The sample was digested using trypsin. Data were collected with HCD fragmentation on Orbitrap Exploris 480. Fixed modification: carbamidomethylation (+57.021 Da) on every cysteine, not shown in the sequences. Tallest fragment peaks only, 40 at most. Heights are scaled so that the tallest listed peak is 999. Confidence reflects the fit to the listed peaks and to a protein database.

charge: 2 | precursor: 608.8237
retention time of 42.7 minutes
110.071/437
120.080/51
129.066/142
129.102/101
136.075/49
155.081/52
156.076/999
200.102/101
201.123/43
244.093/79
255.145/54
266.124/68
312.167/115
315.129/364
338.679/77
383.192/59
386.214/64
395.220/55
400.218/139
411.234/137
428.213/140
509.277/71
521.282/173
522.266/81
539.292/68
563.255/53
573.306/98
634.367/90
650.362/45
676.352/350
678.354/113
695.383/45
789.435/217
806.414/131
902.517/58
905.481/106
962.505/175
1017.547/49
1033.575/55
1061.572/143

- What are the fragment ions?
  156.08 y1 +H; 255.15 y2 +V; 312.17 y3 +G; 411.23 y4 +V; 539.29 y5 +Q; 676.35 y6 +H; 338.68 y6^2+; 789.44 y7 +L; 395.22 y7^2+; 902.52 y8 +I; 1017.55 y9 +D; 509.28 y9^2+; 573.31 y11^2+ +GA; 129.07 b2 +AG; 200.10 b3 +A; 315.13 b4 +D; 428.21 b5 +I; 678.35 b7 +LH; 806.41 b8 +Q; 905.48 b9 +V; 962.51 b10 +G; 1061.57 b11 +V; 522.27 y5-17; 400.22 a5; 650.36 a7; 1033.58 a11; 244.09 int(GAD); 266.12 int(HQ); 110.07 Imm-H

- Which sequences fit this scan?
  AGADILHQVGVH - high

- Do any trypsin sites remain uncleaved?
  Missed sites: 0.

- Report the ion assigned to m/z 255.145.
  Assignment for m/z 255.145: y2, i.e. the last 2 residues (VH), charge 1+.

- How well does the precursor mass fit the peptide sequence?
  Calculation gives m/z 608.8253, hence an error of -2.6 ppm.